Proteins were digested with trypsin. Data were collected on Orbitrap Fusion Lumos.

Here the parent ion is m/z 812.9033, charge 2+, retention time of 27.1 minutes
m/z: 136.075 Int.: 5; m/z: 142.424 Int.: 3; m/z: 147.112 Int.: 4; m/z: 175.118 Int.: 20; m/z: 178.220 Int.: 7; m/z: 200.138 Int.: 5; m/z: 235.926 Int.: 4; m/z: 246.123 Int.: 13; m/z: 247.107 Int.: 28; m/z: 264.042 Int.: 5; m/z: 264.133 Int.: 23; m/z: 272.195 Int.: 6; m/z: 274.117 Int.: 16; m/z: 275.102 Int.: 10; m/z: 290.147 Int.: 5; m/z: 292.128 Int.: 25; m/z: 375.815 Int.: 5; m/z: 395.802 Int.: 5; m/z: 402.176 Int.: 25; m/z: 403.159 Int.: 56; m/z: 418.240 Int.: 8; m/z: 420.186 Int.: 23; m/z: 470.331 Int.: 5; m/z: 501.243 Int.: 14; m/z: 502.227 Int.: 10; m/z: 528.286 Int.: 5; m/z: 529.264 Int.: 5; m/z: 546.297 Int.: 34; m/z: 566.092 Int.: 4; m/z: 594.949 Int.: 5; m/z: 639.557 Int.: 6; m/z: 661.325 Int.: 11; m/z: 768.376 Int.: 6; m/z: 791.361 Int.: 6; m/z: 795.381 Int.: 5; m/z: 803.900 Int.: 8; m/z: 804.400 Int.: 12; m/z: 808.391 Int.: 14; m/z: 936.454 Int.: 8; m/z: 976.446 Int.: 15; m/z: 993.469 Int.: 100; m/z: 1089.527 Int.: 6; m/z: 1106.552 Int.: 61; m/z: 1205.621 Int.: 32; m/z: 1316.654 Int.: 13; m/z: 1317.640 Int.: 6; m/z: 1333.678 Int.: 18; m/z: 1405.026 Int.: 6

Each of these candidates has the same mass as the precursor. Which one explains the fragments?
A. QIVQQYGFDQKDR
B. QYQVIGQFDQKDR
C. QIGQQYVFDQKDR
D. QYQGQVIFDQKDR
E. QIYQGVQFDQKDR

Best fit: B
Compare the matched b and y ions: 6 for A, 13 for B, 6 for C, 10 for D and 7 for E.

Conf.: firm, 99%
Ion assignments: 136.075: immonium Y, 175.118: y1, 264.133: a2, 274.117: b2-H2O, 275.102: b2-NH3, 290.147: y2, 292.128: b2, 402.176: b3-H2O, 403.159: b3-NH3, 418.240: y3, 420.186: b3, 501.243: b4-H2O, 502.227: b4-NH3, 528.286: y4-H2O, 546.297: y4, 661.325: y5, 791.361: y6-NH3, 803.900: parent-H2O^2, 804.400: parent-H2O^2 isotope, 808.391: y6, 936.454: y7, 976.446: y8-NH3, 993.469: y8, 1089.527: y9-NH3, 1106.552: y9, 1205.621: y10, 1316.654: y11-NH3, 1333.678: y11